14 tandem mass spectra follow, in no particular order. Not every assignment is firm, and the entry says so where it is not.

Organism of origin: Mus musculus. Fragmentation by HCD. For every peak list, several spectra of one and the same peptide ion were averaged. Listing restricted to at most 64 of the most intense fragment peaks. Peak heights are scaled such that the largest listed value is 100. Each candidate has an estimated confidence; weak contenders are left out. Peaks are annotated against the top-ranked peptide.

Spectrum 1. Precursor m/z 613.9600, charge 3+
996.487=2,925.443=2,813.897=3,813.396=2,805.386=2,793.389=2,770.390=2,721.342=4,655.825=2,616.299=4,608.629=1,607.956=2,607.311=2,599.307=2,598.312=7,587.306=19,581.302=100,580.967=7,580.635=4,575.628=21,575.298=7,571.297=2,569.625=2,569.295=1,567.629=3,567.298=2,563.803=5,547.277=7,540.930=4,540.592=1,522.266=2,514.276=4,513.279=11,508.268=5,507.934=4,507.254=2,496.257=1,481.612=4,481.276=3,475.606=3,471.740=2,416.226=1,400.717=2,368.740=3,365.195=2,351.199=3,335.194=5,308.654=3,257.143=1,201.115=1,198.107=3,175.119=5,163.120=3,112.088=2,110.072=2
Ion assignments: 581.302 = parent-H3PO4^3 | 513.279 = y5 | 547.277 = b3 | 598.312 = y12-H3PO4^2 | 335.194 = y6^2 | 175.119 = y1 | 563.803 = y11^2 | 514.276 = y5 M+1 | 721.342 = y14-H3PO4^2 | 616.299 = b4-H3PO4 | 308.654 = b4-H3PO4^2 | 655.825 = y13-H3PO4^2 | 996.487 = y10-NH3 | 925.443 = y9-NH3 | 365.195 = b5-H3PO4^2 | 112.088 = Imm-R-NH3 | 471.740 = y9^2 | 400.717 = b6-H3PO4^2 | 607.956 = parent-H2O^3 | 257.143 = y5^2 | 416.226 = y4 | 496.257 = y5-NH3
Top candidate: (itraq4)-RMDS(ph)IAGSERPGPSR
Posterior probability: 99%
Modified residues: an iTRAQ 4-plex tag on the N-terminus and phosphorylation on S4
Calculated mass: 1838.8580 Da
Cleavages seen: 7 of 14
Residues the ladder does not order: R1-D3, I5-A6, G7-E9, G12-S14

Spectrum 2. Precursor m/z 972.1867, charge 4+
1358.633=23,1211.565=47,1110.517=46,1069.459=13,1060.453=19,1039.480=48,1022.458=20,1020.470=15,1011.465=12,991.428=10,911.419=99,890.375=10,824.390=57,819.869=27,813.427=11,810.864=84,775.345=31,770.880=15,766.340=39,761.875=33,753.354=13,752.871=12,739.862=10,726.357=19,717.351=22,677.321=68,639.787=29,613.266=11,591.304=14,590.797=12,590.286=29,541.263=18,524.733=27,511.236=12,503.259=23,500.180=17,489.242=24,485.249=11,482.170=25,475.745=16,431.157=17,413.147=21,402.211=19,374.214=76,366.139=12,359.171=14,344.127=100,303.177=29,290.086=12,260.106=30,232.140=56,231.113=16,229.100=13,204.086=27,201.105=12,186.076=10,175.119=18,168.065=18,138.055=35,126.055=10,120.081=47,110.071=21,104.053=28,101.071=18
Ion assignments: 344.127 = internal PMD | 810.864 = b14-H2O^2 | 374.214 = y4 | 677.321 = y7 | 824.390 = y8 | 232.140 = y2 | 1039.480 = y10 | 120.081 = Imm-F | 1211.565 = y12 | 1110.517 = y11 | 775.345 = b13-H2O^2 | 260.106 = internal MQ | 303.177 = y3 | 590.286 = y6 | 639.787 = b10^2 | 104.053 = Imm-M | 819.869 = b14^2 | 524.733 = b8^2 | 489.242 = y5 | 1358.633 = y13 | 503.259 = b4-H3PO4 | 110.071 = Imm-H | 1022.458 = y10-NH3 | 402.211 = b3-H3PO4 | 101.071 = Imm-Q | 541.263 = b9-H3PO4^2 | 175.119 = y1 | 431.157 = internal PMDS | 475.745 = b8-H3PO4^2 | 231.113 = internal MV | 770.880 = b14-H3PO4^2 | 591.304 = b10-H3PO4^2 M+1 | 229.100 = internal PM | 1069.459 = b19-H2O^2 | 590.797 = b10-H3PO4^2 | 201.105 = internal PM-CO | 511.236 = y10-H2O^2 | 813.427 = b7-H3PO4 | 991.428 = b17^2
Top candidate: (itraq4)-S(ph)TSTPNVHMVSTTAPMDSSLMQFTAQSFSTDAAGR
Posterior probability: 70%
Not ruled out: (itraq4)-ST(ph)STPNVHMVSTTAPMDSSLMQFTAQSFSTDAAGR (15%); (itraq4)-STS(ph)TPNVHMVSTTAPMDSSLMQFTAQSFSTDAAGR (10%)

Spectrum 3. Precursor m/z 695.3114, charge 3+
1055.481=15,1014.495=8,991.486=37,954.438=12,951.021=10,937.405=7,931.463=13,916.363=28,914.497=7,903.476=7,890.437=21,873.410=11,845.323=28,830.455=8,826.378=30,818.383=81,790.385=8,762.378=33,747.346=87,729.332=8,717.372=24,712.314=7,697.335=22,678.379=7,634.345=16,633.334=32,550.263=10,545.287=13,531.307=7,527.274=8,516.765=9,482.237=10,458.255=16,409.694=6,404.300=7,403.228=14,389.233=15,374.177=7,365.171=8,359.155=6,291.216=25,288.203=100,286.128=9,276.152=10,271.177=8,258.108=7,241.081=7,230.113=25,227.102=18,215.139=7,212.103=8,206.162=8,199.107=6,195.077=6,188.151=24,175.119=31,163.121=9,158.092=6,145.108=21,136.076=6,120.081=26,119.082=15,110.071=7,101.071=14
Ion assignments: 288.203 = y2 | 747.346 = b6-H3PO4 | 818.383 = b7-H3PO4 | 991.486 = y8-CH4SO | 762.378 = y6-CH4SO | 633.334 = y5-CH4SO | 175.119 = y1 | 826.378 = y6 | 845.323 = b6 | 916.363 = b7 | 120.081 = Imm-F | 230.113 = internal TQ | 697.335 = y5 | 890.437 = y7-CH4SO | 145.108 = tag ion | 458.255 = b3-H3PO4 | 634.345 = y5-CH4SO M+1 | 1055.481 = y8 | 389.233 = b2 | 403.228 = y3 | 101.071 = Imm-Q | 545.287 = b4-H3PO4 | 931.463 = b8-H3PO4 | 954.438 = y7 | 550.263 = y4 | 276.152 = b1 | 271.177 = y2-NH3 | 212.103 = internal TQ-H2O | 215.139 = internal IT | 258.108 = internal QE | 937.405 = y7-NH3 | 359.155 = internal TQE | 158.092 = y1-NH3
Top candidate: (itraq4)-MIS(ph)SSDAITQEFM(ox)DLR
Posterior probability: 70%
Not ruled out: (itraq4)-MISS(ph)SDAITQEFM(ox)DLR (20%); (itraq4)-MISSS(ph)DAITQEFM(ox)DLR (5%)

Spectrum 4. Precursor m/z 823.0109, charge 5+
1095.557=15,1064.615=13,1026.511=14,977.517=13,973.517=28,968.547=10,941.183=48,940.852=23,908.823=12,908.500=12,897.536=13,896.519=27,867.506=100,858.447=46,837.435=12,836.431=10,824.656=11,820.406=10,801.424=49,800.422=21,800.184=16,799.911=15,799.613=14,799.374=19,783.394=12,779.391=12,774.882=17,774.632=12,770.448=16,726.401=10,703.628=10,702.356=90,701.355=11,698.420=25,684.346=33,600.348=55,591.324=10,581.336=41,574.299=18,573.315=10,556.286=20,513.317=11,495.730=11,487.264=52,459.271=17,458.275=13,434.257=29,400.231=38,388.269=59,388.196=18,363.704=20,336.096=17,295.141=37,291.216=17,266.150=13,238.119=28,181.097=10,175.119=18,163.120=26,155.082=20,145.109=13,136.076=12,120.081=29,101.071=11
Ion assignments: 867.506 = y8 | 702.356 = b6 | 600.348 = y5 | 487.264 = b4 | 801.424 = b7 | 858.447 = b8 | 400.231 = y3 | 684.346 = b6-H2O | 434.257 = y8^2 | 155.082 = internal GP | 556.286 = b5-H2O | 175.119 = y1 | 388.196 = b3 | 574.299 = b5 | 459.271 = a4 | 336.096 = internal PGT(ph) | 770.448 = y7 | 1095.557 = b11-H3PO4 | 145.109 = tag ion | 266.150 = internal PPA | 513.317 = y4 | 101.071 = Imm-Q
Top candidate: (itraq4)-GEGVSQVGPGT(ph)PPAPES(ph)PRK(itraq4)PISGVQGNDPGISLPQR
Posterior probability: 50%
Not ruled out: (itraq4)-GEGVSQVGPGT(ph)PPAPESPRK(itraq4)PIS(ph)GVQGNDPGISLPQR (25%); (itraq4)-GEGVSQVGPGTPPAPES(ph)PRK(itraq4)PIS(ph)GVQGNDPGISLPQR (10%)

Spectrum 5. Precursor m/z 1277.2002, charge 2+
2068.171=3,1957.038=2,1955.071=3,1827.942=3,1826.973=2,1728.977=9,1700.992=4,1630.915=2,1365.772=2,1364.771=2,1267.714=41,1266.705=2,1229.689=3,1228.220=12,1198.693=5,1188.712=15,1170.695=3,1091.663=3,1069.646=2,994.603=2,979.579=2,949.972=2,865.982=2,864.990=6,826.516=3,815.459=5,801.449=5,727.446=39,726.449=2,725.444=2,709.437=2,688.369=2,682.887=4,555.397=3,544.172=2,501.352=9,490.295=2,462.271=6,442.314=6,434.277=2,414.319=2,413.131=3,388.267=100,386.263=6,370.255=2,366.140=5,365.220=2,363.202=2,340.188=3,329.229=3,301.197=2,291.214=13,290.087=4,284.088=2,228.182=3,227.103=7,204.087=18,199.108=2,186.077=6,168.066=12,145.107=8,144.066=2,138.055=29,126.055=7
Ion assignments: 388.267 = y2 | 1267.714 = b10-H3PO4 | 727.446 = y5 | 1188.712 = y10 | 291.214 = y1 | 1228.220 = parent-H3PO4^2 | 501.352 = y3 | 1728.977 = b15-H3PO4 | 145.107 = tag ion | 227.103 = internal PE | 442.314 = b3 | 864.990 = b15-H3PO4^2 | 462.271 = internal PPPAV | 815.459 = b14-H3PO4^2 | 1198.693 = b9 | 682.887 = b11-H3PO4^2 | 1091.663 = y9 | 1170.695 = y10-H2O | 1955.071 = b17-H3PO4 | 2068.171 = b18-H3PO4 | 340.188 = internal PEI | 329.229 = b2 | 555.397 = b4 | 826.516 = y6 | 365.220 = internal PPAV | 994.603 = y8 | 1069.646 = b8 | 370.255 = y2-H2O | 199.108 = internal PE-CO | 1365.772 = b11-H3PO4 M+1 | 1364.771 = b11-H3PO4 | 363.202 = internal PPPA | 414.319 = a3 | 709.437 = y5-H2O
Top candidate: (itraq4)-IAIITQREES(ph)PPPAVPEIPK(itraq4)
Posterior probability: 99%
Modified residues: an iTRAQ 4-plex tag on the N-terminus, phosphorylation on S10 and an iTRAQ 4-plex tag on K20
Calculated mass: 2552.3859 Da
Cleavages seen: 13 of 19
Residues the ladder does not order: I1-A2, T5-E8, P13-A14, P16-E17

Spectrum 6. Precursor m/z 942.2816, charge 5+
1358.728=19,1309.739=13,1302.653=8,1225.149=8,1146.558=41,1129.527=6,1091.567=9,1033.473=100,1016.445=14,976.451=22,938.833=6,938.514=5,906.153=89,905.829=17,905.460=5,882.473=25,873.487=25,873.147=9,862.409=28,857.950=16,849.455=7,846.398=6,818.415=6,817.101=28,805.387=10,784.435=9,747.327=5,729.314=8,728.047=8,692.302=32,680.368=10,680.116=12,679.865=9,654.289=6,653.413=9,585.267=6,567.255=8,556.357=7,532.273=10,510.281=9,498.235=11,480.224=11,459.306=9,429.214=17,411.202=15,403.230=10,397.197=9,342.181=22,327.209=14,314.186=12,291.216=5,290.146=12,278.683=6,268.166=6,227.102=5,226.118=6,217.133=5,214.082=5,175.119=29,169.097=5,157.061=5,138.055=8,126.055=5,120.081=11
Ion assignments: 1033.473 = y9 | 906.153 = b20^3 | 1146.558 = y10 | 692.302 = y5 | 175.119 = y1 | 817.101 = b17^3 | 862.409 = y7 | 882.473 = b19^3 | 976.451 = y8 | 342.181 = internal PPF | 1358.728 = b20^2 | 429.214 = internal PPFS | 857.950 = b12-H3PO4^2 | 1016.445 = y9-NH3 | 327.209 = internal GVLG | 1309.739 = b20-H3PO4^2 | 290.146 = y2 | 480.224 = y8-NH3^2 | 120.081 = Imm-F | 532.273 = y4 | 403.230 = y3 | 805.387 = y6 | 510.281 = b3 | 1091.567 = b14^2 | 397.197 = b2 | 1302.653 = y12 | 728.047 = b14^3 | 1225.149 = b17^2 | 849.455 = b18^3 | 1129.527 = y10-NH3 | 938.833 = b21^3 M+1 | 268.166 = internal PVA | 938.514 = b21^3 | 169.097 = internal AP
Top candidate: (itraq4)-DHLYSTVC(cam)K(itraq4)PRS(ph)PK(itraq4)PVAPVAPPFSSSSGVLGNGLC(cam)ELDR
Posterior probability: 70%
Not ruled out: (itraq4)-DHLYS(ph)TVC(cam)K(itraq4)PRSPK(itraq4)PVAPVAPPFSSSSGVLGNGLC(cam)ELDR (20%); (itraq4)-DHLYST(ph)VC(cam)K(itraq4)PRSPK(itraq4)PVAPVAPPFSSSSGVLGNGLC(cam)ELDR (5%)

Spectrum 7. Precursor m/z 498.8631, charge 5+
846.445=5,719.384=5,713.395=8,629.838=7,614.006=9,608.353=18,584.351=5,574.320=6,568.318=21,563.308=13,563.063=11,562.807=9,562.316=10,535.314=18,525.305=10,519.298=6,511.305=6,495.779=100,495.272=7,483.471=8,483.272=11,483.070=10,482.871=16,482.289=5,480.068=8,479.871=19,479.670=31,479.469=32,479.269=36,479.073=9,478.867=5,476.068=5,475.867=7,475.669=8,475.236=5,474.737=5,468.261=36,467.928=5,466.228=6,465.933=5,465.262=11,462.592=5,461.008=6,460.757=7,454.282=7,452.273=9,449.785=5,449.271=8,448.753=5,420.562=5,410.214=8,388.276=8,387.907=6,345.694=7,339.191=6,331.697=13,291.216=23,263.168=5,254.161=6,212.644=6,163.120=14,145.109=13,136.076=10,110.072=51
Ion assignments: 495.779 = y7^2 | 110.072 = Imm-H | 479.269 = parent-H3PO4^5 | 479.469 = parent-H3PO4^5 M+1 | 479.670 = parent-H3PO4^5 M+2 | 291.216 = y1 | 479.871 = parent-H3PO4^5 M+3 | 608.353 = y4 | 535.314 = b4-H2O | 145.109 = tag ion | 136.076 = Imm-Y | 452.273 = b3 | 410.214 = b6^2 | 345.694 = b5^2 | 454.282 = y2 | 511.305 = y3 | 339.191 = b2 | 719.384 = y5-H2O | 475.236 = b7^2 M+1 | 474.737 = b7^2
Top candidate: (itraq4)-HGLTHEELK(itraq4)S(ph)PREPGYK(itraq4)
Posterior probability: 99%
Modified residues: an iTRAQ 4-plex tag on the N-terminus, an iTRAQ 4-plex tag on K9, phosphorylation on S10 and an iTRAQ 4-plex tag on K17
Calculated mass: 2489.2793 Da
Cleavages seen: 10 of 16
Residues the ladder does not order: H1-G2, T4-H5, L8-S10, P11-E13

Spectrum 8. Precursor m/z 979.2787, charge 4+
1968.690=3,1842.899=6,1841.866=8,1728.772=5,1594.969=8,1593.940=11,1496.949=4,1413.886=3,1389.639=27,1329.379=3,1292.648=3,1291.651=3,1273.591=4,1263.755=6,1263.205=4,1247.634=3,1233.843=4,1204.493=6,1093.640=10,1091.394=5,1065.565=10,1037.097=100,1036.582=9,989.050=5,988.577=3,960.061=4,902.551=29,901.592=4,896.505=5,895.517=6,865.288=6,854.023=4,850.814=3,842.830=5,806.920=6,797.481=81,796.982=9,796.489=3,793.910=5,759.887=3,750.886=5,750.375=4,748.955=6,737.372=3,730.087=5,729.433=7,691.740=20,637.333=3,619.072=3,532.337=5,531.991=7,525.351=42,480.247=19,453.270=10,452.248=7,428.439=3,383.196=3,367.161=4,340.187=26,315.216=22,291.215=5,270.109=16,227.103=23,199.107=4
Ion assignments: 1037.097 = y17^2 | 797.481 = y12^2 | 525.351 = b4 | 902.551 = y14^2 | 1389.639 = b12 | 340.187 = internal PEL | 227.103 = internal PE | 315.216 = b2 | 691.740 = y17^3 | 480.247 = internal PGDPL | 270.109 = internal PGD | 1593.940 = y12 | 1065.565 = b10-H3PO4 | 453.270 = internal PELL | 1093.640 = y18^2 | 1594.969 = y12 M+1 | 729.433 = y18^3 | 531.991 = y12^3 | 748.955 = y11^2 | 291.215 = y1 | 367.161 = internal PGDP | 854.023 = y13^2 | 960.061 = y15^2 | 199.107 = internal PT | 1292.648 = b12-H3PO4 M+1 | 1291.651 = b12-H3PO4 | 383.196 = internal LPGD | 988.577 = y16^2
Top candidate: (itraq4)-GIPLPTGDTS(ph)PEPELLPGDPLPPPK(itraq4)EVINGNIK(itraq4)
Posterior probability: 80%
Not ruled out: (itraq4)-GIPLPTGDT(ph)SPEPELLPGDPLPPPK(itraq4)EVINGNIK(itraq4) (10%)

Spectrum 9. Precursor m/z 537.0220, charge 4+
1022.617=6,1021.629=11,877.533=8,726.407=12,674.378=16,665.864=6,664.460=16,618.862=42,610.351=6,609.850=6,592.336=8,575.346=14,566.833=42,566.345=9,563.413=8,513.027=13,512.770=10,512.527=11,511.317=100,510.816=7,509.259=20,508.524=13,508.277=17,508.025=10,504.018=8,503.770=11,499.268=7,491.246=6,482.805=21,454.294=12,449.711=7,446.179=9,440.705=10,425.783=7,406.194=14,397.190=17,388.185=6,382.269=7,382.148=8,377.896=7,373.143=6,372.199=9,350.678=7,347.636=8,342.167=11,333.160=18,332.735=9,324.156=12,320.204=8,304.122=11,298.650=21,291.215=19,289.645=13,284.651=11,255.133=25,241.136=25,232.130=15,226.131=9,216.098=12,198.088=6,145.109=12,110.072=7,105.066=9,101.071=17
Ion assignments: 511.317 = y8^2 | 618.862 = y10^2 | 566.833 = y9-NH3^2 | 255.133 = b4-H3PO4^2 | 298.650 = b5-H3PO4^2 | 482.805 = y7^2 | 509.259 = b4-H3PO4 | 291.215 = y1 | 101.071 = Imm-Q | 674.378 = y11-NH3^2 | 664.460 = y3 | 575.346 = y9^2 | 406.194 = b7-H3PO4^2 | 513.027 = parent-H3PO4^4 M+2 | 216.098 = internal SQ | 726.407 = y12^2 | 145.109 = tag ion | 454.294 = y6^2 | 512.527 = parent-H3PO4^4 | 304.122 = b4^2 | 1021.629 = y8 | 342.167 = b6-H3PO4^2 | 512.770 = parent-H3PO4^4 M+1 | 372.199 = b3-H3PO4 | 332.735 = y3^2 | 446.179 = b7-H2O^2 | 566.345 = y9-H2O^2 | 382.148 = b6-H2O^2 | 563.413 = y2 | 347.636 = b5^2 | 425.783 = y5^2 | 382.269 = y4^2 | 110.072 = Imm-H | 449.711 = b8-H3PO4^2 | 1022.617 = y8 M+1 | 198.088 = internal SQ-H2O | 610.351 = y10-NH3^2 | 609.850 = y10-H2O^2
Top candidate: (itraq4)-AS(ph)SHSSQSQGGGSVTK(itraq4)K(itraq4)
Posterior probability: 55%
Not ruled out: (itraq4)-ASS(ph)HSSQSQGGGSVTK(itraq4)K(itraq4) (40%)

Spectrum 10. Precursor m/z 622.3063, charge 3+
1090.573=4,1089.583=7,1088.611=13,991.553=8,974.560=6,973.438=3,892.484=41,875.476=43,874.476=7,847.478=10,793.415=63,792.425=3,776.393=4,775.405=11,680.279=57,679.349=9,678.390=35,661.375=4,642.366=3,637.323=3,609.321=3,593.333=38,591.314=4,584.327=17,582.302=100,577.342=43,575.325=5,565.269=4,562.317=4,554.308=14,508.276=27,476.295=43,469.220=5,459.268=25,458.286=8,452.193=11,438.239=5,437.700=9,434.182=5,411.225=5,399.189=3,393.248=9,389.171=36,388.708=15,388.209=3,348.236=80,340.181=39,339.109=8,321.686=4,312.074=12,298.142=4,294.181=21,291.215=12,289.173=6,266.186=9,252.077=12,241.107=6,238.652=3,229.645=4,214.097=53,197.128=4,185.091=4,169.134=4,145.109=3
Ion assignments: 348.236 = y2 | 793.415 = y6 | 577.342 = y4 | 476.295 = y3 | 892.484 = y7 | 678.390 = y5 | 459.268 = y3-NH3 | 1088.611 = y9 | 291.215 = y1 | 775.405 = y6-H2O | 458.286 = y3-H2O | 991.553 = y8 | 874.476 = y7-H2O | 289.173 = y4^2 | 411.225 = internal PVVD | 197.128 = internal PV | 169.134 = internal PV-CO | 185.091 = internal PS | 388.209 = y6-H2O^2 | 145.109 = tag ion | 238.652 = y3^2
Top candidate: (itraq4)-GHS(ph)PSSPVVDTTQGK(itraq4)
Posterior probability: 55%
Not ruled out: (itraq4)-GHSPSS(ph)PVVDTTQGK(itraq4) (30%); (itraq4)-GHSPS(ph)SPVVDTTQGK(itraq4) (15%)

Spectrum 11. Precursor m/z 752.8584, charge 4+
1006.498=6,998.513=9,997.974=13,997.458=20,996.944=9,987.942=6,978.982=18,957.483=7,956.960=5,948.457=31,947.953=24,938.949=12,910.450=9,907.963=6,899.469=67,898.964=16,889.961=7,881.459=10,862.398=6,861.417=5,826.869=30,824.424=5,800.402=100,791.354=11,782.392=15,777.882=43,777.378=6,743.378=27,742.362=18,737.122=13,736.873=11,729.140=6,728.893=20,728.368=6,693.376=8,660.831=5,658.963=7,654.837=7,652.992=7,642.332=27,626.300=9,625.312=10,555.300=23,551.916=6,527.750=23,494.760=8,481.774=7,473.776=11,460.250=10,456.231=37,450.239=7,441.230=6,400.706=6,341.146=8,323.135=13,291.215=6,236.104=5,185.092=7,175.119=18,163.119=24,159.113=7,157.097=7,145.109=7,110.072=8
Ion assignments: 800.402 = y8 | 899.469 = y9 | 777.882 = b11-H3PO4^2 | 456.231 = y4 | 826.869 = b11^2 | 642.332 = y6 | 743.378 = y7 | 555.300 = y5 | 997.458 = b15-H2O^2 M+1 | 175.119 = y1 | 742.362 = b10-H3PO4^2 | 782.392 = y8-H2O | 997.974 = b15-H2O^2 M+2 | 791.354 = b10^2 | 881.459 = y9-H2O | 996.944 = b15-H2O^2 | 110.072 = Imm-H | 145.109 = tag ion | 185.092 = internal PS | 450.239 = y9^2 | 157.097 = internal VG | 1006.498 = b16-H3PO4^2 | 441.230 = y9-H2O^2 | 728.368 = parent-H3PO4^4 | 862.398 = b6-H3PO4 | 400.706 = y8^2 | 660.831 = b9-H3PO4^2 | 956.960 = b15-H3PO4^2
Top candidate: (itraq4)-S(ph)RS(ph)PLDK(itraq4)DAYAPSSSVVGTSVGSHR
Posterior probability: 99%
Modified residues: an iTRAQ 4-plex tag on the N-terminus, phosphorylation on S1, phosphorylation on S3 and an iTRAQ 4-plex tag on K7
Calculated mass: 3007.4045 Da
Cleavages seen: 9 of 24
Residues the ladder does not order: S1-Y10, P12-V16, G22-H24

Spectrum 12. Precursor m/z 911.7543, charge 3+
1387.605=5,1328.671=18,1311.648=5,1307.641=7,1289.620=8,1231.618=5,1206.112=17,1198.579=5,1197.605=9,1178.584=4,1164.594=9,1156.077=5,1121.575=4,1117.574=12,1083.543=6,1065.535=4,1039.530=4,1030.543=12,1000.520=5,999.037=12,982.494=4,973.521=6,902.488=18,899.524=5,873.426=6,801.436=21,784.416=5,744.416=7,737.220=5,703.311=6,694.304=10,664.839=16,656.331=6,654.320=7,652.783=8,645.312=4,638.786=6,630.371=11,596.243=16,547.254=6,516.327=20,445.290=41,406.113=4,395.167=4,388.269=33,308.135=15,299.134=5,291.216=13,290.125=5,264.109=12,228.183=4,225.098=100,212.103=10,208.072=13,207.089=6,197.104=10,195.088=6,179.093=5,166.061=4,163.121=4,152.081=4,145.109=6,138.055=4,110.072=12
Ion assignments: 445.290 = y3 | 388.269 = y2 | 801.436 = y7 | 516.327 = y4 | 1328.671 = y13 | 902.488 = y8 | 664.839 = y13^2 | 291.216 = y1 | 1030.543 = y10 | 1117.574 = y11 | 999.037 = y19^2 | 630.371 = y5 | 212.103 = internal PN | 744.416 = y6 | 145.109 = tag ion | 973.521 = y9 | 656.331 = y13-NH3^2 | 1311.648 = y13-NH3 | 784.416 = y7-NH3 | 299.134 = internal PNS | 1231.618 = y12
Top candidate: (itraq4)-T(ph)S(ph)EDARLNITPNSGATGNNAGPK(itraq4)
Posterior probability: 99%
Modified residues: an iTRAQ 4-plex tag on the N-terminus, phosphorylation on T1, phosphorylation on S2 and an iTRAQ 4-plex tag on K23
Calculated mass: 2732.2412 Da
Cleavages seen: 14 of 22
Residues the ladder does not order: T1-D4, A5-T10

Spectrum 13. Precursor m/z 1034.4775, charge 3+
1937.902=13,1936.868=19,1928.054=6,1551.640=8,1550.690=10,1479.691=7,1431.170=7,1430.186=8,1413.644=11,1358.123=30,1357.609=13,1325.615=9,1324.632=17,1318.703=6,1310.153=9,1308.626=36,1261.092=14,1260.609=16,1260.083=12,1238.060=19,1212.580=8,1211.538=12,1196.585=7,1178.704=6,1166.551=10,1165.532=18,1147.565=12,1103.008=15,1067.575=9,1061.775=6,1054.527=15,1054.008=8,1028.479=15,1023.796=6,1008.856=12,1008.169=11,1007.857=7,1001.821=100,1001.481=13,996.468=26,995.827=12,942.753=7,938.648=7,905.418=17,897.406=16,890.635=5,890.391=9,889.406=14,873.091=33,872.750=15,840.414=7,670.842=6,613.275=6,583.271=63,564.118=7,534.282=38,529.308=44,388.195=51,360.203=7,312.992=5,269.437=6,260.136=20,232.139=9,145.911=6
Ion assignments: 1001.821 = parent-H3PO4^3 | 583.271 = y10^2 | 388.195 = b2 | 529.308 = y5 | 534.282 = y10-H3PO4^2 | 1308.626 = y25-H3PO4^2 | 1358.123 = y25^2 M+1 | 260.136 = b1 | 1238.060 = b22-H3PO4^2 | 1936.868 = b17 | 1165.532 = y10 | 905.418 = y25^3 | 1324.632 = b11 | 897.406 = b7 | 1103.008 = y20^2 | 1028.479 = parent-H2O^3 | 1054.527 = y20-H3PO4^2 M+1 | 889.406 = y16^2 | 1357.609 = y25^2 | 1001.481 = y18-H2O^2 | 1937.902 = b17 M+1 | 1260.083 = y24-H3PO4^2 | 1211.538 = b10 | 1166.551 = y10 M+1 | 1325.615 = b11 M+1 | 232.139 = y2 | 1067.575 = y10-H3PO4 | 1054.008 = y20-H3PO4^2 | 840.414 = y16-H3PO4^2 | 360.203 = a2 | 613.275 = internal PLEASD | 670.842 = y13-H3PO4^2
Top candidate: (itraq4)-DQPPEADGQELPLEASDPESRS(ph)PLSGR
Posterior probability: 80%
Not ruled out: (itraq4)-DQPPEADGQELPLEASDPES(ph)RSPLSGR (5%)

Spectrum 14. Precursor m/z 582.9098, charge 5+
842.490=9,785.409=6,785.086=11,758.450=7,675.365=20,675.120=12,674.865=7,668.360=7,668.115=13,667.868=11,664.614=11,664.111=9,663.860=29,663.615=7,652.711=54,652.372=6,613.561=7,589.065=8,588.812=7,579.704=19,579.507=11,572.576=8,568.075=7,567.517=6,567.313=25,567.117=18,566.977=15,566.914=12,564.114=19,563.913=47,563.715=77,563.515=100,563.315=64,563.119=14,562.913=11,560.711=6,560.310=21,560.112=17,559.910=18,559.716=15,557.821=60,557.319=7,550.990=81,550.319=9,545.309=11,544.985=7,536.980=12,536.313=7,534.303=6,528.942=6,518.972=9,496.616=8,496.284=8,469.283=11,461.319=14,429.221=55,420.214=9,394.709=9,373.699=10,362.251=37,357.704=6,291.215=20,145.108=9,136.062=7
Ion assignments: 563.515 = parent-H3PO4^5 M+1 | 563.715 = parent-H3PO4^5 M+2 | 563.315 = parent-H3PO4^5 | 557.821 = y9^2 | 429.221 = b6-H3PO4^2 | 652.711 = y15^3 | 563.913 = parent-H3PO4^5 M+3 | 362.251 = y2 | 663.860 = y11^2 | 291.215 = y1 | 579.704 = parent-NH3^5 M+1 | 461.319 = y3 | 579.507 = parent-NH3^5 | 842.490 = internal PFLK(itraq4)PD | 145.108 = tag ion | 394.709 = b5^2 | 758.450 = y6 | 528.942 = b10^3
Top candidate: (itraq4)-DRESRS(ph)PFLK(itraq4)PDERAPAEVAK(itraq4)
Posterior probability: 85%
Modified residues: an iTRAQ 4-plex tag on the N-terminus, phosphorylation on S6, an iTRAQ 4-plex tag on K10 and an iTRAQ 4-plex tag on K21
Calculated mass: 2909.5126 Da
Cleavages seen: 8 of 20
Residues the ladder does not order: D1-R5, P7-K10, P11-D12, E13-A15, P16-E18